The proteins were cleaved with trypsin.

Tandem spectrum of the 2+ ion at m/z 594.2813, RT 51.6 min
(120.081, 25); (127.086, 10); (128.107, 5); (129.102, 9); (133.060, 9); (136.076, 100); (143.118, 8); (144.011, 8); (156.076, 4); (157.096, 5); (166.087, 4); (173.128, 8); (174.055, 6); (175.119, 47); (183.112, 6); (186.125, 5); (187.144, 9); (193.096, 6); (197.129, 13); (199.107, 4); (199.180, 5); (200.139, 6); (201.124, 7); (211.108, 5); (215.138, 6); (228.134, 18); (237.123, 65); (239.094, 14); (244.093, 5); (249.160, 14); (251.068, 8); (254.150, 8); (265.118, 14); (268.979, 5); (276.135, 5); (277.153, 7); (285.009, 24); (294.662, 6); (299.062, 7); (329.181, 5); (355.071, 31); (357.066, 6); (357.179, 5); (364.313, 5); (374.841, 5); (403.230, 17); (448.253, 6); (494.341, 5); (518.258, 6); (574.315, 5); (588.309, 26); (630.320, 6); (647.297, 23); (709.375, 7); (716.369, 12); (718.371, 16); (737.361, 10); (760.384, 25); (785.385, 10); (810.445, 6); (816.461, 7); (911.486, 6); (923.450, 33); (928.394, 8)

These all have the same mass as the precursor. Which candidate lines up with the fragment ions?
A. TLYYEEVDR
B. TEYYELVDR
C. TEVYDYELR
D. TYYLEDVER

Answer: D, TYYLEDVER. Matching b and y ions: 4 for A, 1 for B, 1 for C and 7 for D.

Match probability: 99%
Identified fragments: Y immonium = 136.08 | y1 = 175.12 | a2 = 237.12 | internal YL-CO = 249.16 | b2 = 265.12 | internal YL = 277.15 | y3 = 403.23 | y4 = 518.26 | y5 = 647.30 | y6 = 760.38 | y7 = 923.45